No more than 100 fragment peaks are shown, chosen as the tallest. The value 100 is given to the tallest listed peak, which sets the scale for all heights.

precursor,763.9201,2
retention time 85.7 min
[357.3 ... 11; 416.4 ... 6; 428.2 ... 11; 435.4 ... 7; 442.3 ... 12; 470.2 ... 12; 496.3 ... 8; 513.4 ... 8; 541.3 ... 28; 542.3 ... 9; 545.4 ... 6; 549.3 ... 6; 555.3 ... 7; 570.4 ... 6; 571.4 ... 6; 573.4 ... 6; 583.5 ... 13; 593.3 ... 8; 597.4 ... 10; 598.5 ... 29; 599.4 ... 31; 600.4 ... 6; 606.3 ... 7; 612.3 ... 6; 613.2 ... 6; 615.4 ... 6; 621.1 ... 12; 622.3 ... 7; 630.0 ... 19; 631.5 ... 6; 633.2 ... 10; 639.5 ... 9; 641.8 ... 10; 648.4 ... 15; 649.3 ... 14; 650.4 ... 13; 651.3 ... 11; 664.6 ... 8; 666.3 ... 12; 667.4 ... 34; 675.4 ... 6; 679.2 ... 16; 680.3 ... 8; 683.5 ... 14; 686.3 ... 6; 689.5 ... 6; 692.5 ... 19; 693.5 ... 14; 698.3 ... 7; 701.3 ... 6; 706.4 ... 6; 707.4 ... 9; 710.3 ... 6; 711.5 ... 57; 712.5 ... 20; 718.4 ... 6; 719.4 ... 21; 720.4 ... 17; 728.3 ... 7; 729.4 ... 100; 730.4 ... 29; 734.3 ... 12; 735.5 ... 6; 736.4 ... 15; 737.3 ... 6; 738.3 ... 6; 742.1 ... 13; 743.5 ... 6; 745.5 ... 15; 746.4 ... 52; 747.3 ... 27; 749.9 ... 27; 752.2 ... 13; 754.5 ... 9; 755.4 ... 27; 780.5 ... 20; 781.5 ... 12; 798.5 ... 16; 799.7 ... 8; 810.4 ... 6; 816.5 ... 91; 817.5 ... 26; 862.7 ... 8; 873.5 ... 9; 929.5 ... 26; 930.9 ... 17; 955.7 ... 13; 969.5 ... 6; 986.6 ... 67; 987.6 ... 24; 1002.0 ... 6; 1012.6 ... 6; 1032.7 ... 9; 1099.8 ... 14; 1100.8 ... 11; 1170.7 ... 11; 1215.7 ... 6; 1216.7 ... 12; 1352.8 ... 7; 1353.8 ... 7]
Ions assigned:
416.4 → y3+
545.4 → y4+
729.4 → y6+
816.5 → y7+
929.5 → y8+
986.6 → y9+
1099.8 → y10+
1170.7 → y11+
679.2 → y12++
357.3 → b3+
428.2 → b4+
541.3 → b5+
598.5 → b6+
711.5 → b7+
798.5 → b8+
1352.8 → b13+
615.4 → y5-NH3+
969.5 → y9-NH3+
780.5 → b8-H2O+
513.4 → a5+
570.4 → a6+
683.5 → a7+
542.3 → b5+ isotope
712.5 → b7+ isotope
730.4 → y6+ isotope
781.5 → b8-H2O+ isotope
817.5 → y7+ isotope
987.6 → y9+ isotope
1100.8 → y10+ isotope
1353.8 → b13+ isotope
Candidate: VAWALGLSPSELQR, probability 0.99
Elemental formula: C69H111N19O20 | Theoretical neutral mass: 1525.8253 Da | Precursor mass error: +0.2 ppm | Bond coverage: 10 of 13 | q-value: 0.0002 | From protein: Uncharacterized protein (MXAN_3701, Q1D636) | Residues: 409-422 | Neutral mass: 1525.826 Da

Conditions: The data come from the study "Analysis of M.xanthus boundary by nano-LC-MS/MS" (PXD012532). The sample analysed here came from Myxococcus xanthus DK 1622. Conditions of this sample: strain: DK1622; material: colony cells from interaction zone; medium: CTT agar (1.5%); pairing: wild type with wild type (non-boundary); genotype: wild type. Protein digestion was performed with trypsin. Fragment spectra were generated by CID and measured on LTQ Orbitrap Velos. Fragment m/z values are accurate only to about 0.5.